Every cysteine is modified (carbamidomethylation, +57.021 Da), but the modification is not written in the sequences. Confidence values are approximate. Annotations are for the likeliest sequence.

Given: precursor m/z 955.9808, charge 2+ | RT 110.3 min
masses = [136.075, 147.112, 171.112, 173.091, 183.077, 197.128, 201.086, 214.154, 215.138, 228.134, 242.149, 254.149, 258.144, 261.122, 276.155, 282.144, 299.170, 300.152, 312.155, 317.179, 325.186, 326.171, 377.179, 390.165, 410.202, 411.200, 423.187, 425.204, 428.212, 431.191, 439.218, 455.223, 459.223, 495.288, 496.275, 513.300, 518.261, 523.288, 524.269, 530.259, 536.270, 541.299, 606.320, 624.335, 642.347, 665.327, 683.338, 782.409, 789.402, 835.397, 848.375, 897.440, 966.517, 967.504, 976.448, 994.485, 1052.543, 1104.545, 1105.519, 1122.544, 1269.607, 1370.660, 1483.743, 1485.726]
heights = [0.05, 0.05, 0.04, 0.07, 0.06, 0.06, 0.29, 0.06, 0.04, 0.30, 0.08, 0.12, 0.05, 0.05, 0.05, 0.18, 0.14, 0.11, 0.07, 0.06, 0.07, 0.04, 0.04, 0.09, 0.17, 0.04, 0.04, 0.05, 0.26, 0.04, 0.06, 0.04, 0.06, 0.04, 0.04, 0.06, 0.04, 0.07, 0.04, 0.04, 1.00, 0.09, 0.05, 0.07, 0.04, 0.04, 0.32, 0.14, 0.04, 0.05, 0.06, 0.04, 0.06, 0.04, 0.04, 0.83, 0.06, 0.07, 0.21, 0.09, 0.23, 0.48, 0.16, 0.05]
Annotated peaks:
m/z 136.075: Imm-Y
m/z 147.112: y1
m/z 171.112: internal-AV
m/z 173.091: a2
m/z 183.077: b2-H2O
m/z 197.128: internal-IT-H2O
m/z 201.086: b2
m/z 214.154: internal-QI-CO
m/z 215.138: internal-IT
m/z 228.134: internal-VQ
m/z 242.149: internal-QI
m/z 258.144: y2-H2O
m/z 261.122: internal-PY
m/z 276.155: y2
m/z 282.144: b3-H2O
m/z 299.170: internal-AVQ
m/z 300.152: b3
m/z 312.155: internal-PDV
m/z 377.179: internal-TFQ
m/z 390.165: internal-PYE
m/z 410.202: b4-H2O
m/z 428.212: b4
m/z 439.218: y3
m/z 459.223: internal-PDVF
m/z 513.300: a5
m/z 518.261: y4-H2O
m/z 523.288: b5-H2O
m/z 524.269: b5-NH3
m/z 536.270: y4
m/z 541.299: b5
m/z 624.335: b6-H2O
m/z 642.347: b6
m/z 665.327: y5-H2O
m/z 683.338: y5
m/z 782.409: y6
m/z 897.440: y7
m/z 994.485: y8
m/z 1105.519: y9-NH3
m/z 1122.544: y9
m/z 1269.607: y10
m/z 1370.660: y11
m/z 1483.743: y12
Possible sequences:
- EAVQITFQPDVFPYEK, almost certain, 99%
Chemical formula: C90H131N19O27
Theoretical neutral mass: 1909.9462 Da
Cleavages seen: 14 of 15
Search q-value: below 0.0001
Protein's organism: Bacillus atrophaeus
Precursor neutral mass: 1909.947 Da

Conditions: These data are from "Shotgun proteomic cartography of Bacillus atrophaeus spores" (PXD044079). Species sampled: Bacillus atrophaeus ATCC 9372. The peptides result from digestion with trypsin. Note that the instrument was Q Exactive HF.